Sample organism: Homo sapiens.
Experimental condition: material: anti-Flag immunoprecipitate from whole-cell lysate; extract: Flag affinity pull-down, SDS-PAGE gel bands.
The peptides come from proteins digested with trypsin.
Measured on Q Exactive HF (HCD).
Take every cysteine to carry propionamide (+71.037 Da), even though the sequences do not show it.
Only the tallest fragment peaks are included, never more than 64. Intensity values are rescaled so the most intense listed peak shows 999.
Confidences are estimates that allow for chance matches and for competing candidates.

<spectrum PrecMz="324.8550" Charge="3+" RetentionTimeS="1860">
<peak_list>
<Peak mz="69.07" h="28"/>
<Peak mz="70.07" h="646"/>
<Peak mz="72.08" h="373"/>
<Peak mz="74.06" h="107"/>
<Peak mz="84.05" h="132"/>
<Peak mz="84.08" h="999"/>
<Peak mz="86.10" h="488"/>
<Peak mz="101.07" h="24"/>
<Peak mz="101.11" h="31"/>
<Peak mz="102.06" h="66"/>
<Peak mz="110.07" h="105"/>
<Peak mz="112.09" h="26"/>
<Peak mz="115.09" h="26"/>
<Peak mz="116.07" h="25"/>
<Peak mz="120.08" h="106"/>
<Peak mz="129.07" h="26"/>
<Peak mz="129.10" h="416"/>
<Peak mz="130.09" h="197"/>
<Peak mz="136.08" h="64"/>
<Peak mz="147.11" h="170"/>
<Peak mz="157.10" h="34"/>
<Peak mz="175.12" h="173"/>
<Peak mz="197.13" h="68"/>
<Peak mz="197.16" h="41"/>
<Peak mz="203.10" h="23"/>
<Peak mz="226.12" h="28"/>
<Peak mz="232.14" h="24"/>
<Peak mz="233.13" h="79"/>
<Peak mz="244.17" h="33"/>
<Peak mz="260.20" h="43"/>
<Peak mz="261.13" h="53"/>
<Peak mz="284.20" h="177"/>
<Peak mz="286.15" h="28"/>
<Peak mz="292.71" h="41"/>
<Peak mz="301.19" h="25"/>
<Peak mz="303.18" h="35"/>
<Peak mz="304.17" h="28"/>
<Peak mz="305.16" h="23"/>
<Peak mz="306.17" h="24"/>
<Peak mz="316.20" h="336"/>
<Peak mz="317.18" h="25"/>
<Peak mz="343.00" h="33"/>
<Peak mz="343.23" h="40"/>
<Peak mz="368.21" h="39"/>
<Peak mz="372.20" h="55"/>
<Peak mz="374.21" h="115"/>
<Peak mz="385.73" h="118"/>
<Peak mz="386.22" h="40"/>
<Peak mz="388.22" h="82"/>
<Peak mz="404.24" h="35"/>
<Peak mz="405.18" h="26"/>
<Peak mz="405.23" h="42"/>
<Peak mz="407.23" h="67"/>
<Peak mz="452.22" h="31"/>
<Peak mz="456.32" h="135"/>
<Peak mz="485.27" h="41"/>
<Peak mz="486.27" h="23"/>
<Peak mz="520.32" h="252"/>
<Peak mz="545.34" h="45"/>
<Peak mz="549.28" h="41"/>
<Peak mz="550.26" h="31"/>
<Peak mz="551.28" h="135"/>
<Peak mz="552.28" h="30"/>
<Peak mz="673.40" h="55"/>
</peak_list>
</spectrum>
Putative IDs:
1. TTPQELKR (65%)
2. other (35%)
Fragment annotation: 70.07 = imm(P) | 74.06 = a1 | 84.05 = imm(E-H2O) | 84.08 = imm(K-NH3) | 86.10 = imm(L/I) | 101.07 = imm(Q) | 101.11 = imm(K) | 102.06 = imm(E) | 112.09 = imm(R-NH3) | 175.12 = y1 | 203.10 = b2 | 385.73 = y6^2 | 545.34 = y4 | 673.40 = y5